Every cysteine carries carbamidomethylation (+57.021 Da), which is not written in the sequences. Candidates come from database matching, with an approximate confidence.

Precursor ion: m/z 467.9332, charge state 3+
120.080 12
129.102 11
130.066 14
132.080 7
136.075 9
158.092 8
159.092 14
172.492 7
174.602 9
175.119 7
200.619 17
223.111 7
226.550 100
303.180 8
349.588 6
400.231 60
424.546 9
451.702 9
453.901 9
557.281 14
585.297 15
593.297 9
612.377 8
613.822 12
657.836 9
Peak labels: 175.119 -> y(1) +R, 303.180 -> y(3) +GA, 400.231 -> y(4) +P, 200.619 -> y(4)++, 612.377 -> y(6) +LV, 158.092 -> a(2), 136.075 -> Imm-Y
Peptide: NALYSGLALVPGAR 0.90
PTMs: none
Molecular formula: C63H104N18O18
Intensity explained: 30%
Precursor neutral mass: 1400.778 Da
Stretches of unproven order: N1-A8, L9-V10, G12-A13

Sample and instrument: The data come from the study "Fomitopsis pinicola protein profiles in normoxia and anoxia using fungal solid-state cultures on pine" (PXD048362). Organism of origin: Fomitopsis pinicola. The digestion used trypsin. The mass spectrometer was Orbitrap Exploris 480.